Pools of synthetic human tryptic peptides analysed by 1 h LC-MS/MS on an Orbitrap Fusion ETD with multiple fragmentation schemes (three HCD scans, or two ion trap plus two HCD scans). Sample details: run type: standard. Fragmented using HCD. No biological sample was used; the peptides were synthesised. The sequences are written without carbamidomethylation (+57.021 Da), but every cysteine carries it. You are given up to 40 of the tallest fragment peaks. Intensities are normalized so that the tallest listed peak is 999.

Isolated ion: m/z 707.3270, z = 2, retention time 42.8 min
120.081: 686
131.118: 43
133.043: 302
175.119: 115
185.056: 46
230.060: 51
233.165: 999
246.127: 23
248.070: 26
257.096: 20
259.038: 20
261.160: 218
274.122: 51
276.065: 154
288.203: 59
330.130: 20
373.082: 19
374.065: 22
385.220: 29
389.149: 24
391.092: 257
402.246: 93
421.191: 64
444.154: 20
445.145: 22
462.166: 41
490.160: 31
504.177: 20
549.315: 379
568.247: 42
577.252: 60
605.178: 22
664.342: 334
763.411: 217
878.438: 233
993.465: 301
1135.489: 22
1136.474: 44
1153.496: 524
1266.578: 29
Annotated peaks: y1 +R at 175.119 | y2 +L at 288.203 | y3 +N at 402.246 | y4 +F at 549.315 | y5 +D at 664.342 | y6 +V at 763.411 | y7 +D at 878.438 | y8 +D at 993.465 | y9 +C at 1153.496 | y9++ at 577.252 | y10 +L at 1266.578 | b2 +FL at 261.160 | b3 +C at 421.191 | y3-NH3 at 385.220 | y9-H2O at 1135.489 | y9-NH3 at 1136.474 | y9-H2O++ at 568.247 | a2 at 233.165 | LC-CO internal at 246.127 | CD-CO internal at 248.070 | LC internal at 274.122 | CD internal at 276.065 | DDV internal at 330.130 | LCD internal at 389.149 | CDD internal at 391.092 | CDDV internal at 490.160 | LCDD internal at 504.177 | immonium F at 120.081 | immonium C(cam) at 133.043
Likeliest peptide: FLCDDVDFNLR [confident, 99%]
Bonds covered: 10 of 10; Precursor neutral mass: 1412.639 Da